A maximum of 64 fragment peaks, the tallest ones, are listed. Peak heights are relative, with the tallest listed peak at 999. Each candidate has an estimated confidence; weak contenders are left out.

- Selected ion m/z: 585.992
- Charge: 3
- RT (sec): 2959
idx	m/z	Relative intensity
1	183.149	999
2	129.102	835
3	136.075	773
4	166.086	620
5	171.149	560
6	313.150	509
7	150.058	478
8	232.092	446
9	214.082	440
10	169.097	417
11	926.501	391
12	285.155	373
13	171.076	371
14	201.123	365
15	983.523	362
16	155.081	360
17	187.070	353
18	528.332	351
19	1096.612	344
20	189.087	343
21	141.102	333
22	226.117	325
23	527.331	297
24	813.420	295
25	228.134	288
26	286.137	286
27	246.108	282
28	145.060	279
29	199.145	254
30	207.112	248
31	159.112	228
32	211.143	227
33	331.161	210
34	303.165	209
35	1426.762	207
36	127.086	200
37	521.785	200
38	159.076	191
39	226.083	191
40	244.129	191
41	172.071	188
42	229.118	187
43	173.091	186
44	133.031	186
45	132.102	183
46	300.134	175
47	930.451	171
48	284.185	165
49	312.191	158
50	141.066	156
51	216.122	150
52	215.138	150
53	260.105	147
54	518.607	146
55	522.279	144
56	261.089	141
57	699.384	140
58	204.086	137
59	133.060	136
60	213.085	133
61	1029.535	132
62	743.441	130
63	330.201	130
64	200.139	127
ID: SGSVIDQSRVLNLGPIT, probability 90%
Mods: none
Elemental formula: C75H130N22O26
Calculated monoisotopic mass: 1754.9527 Da
Matched intensity: 16%
Cleavages seen: 5 of 16
Protein: Uromodulin (UMOD, P07911)
Protein positions: 589-605
Organism: Homo sapiens
Assigned peaks:
313.150 b4-H2O
232.092 b3
214.082 b3-H2O
145.060 b2
331.161 b4
303.165 a4
1426.762 b14
312.191 y3-H2O
215.138 y2-H2O
1029.535 b10
330.201 y3

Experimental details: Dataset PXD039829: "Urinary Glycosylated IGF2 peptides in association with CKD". Sample species: Homo sapiens. Recorded for this sample: material: urine; method: CE-MS/MS, Orbitrap Velos, positive mode, HCD. No protease step here; the peptides were measured undigested.